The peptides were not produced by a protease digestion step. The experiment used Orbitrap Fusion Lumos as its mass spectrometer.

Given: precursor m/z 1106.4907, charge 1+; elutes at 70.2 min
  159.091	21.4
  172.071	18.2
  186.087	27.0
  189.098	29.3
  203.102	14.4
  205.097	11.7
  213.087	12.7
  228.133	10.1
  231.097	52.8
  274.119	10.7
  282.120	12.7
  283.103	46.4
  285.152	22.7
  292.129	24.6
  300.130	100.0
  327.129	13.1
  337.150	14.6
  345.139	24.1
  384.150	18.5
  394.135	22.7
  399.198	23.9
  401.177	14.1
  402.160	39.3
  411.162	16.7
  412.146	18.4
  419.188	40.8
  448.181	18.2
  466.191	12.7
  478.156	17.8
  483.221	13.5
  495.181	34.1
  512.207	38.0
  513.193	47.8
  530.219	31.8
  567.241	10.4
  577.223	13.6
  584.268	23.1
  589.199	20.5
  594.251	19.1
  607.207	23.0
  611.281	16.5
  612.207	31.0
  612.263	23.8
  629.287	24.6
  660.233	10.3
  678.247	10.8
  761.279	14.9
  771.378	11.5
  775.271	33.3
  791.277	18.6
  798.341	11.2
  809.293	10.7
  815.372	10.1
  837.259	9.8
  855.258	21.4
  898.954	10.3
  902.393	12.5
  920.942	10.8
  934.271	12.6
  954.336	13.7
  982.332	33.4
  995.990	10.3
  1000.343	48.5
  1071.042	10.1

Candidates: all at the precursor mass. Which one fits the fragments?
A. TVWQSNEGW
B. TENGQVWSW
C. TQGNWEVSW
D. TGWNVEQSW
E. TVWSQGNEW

Answer B: TENGQVWSW. Matching b and y ions: 2 for A, 9 for B, 5 for C, 4 for D and 3 for E.

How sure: 99%
Interpreted peaks: 205.097 (y1) | 292.129 (y2) | 231.097 (b2) | 345.139 (b3) | 402.160 (b4) | 530.219 (b5) | 629.287 (b6) | 815.372 (b7) | 902.393 (b8) | 274.119 (y2-H2O) | 384.150 (b4-H2O) | 512.207 (b5-H2O) | 513.193 (b5-NH3) | 611.281 (b6-H2O) | 612.263 (b6-NH3) | 798.341 (b7-NH3) | 203.102 (a2) | 300.130 (int. NGQ) | 399.198 (int. NGQV) | 159.091 (immonium W)